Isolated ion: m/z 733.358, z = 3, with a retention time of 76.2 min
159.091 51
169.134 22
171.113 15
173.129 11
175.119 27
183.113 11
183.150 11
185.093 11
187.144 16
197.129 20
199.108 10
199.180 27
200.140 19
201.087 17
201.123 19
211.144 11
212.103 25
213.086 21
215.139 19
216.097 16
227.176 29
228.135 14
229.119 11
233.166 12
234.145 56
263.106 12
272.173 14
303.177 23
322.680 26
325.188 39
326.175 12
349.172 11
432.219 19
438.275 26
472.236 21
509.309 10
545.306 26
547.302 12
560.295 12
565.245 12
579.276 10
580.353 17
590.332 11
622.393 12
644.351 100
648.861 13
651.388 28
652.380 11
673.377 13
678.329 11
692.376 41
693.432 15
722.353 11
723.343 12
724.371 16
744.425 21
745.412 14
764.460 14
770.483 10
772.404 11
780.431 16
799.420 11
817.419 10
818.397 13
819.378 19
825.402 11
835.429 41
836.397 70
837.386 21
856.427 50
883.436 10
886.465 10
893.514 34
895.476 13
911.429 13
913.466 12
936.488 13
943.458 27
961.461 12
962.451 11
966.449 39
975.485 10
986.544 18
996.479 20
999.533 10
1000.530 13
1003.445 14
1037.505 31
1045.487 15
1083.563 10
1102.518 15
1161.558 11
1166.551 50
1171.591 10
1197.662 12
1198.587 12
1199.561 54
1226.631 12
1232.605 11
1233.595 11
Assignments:
175.119 → y1+
303.177 → y2+
432.219 → y3+
545.306 → y4+
692.376 → y5+
835.429 → y6+
1037.505 → y8+
1166.551 → y9+
722.353 → b6+
836.397 → b7+
1161.558 → b10+
1232.605 → b11+
817.419 → y6-H2O+
819.378 → b7-NH3+
Peptide: KYLADMNPVEAME(me)FIEQR, probability 90%
Intensity explained: 20% | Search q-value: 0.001 | Observed mass: 2197.052 Da

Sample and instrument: The sample material stems from Maribacter sp. MAR_2009_72. Conditions of this sample: strain: MAR_2009_72 (DSM 29384); material: cells; medium: HaHa_100V with 0.3 g/L casamino acids; treatment: galactose; dose: 2 g/L; time: harvest at OD600 0.25. The peptides come from proteins digested with trypsin. The fragmentation method was HCD, and the measurements were made on Q Exactive HF.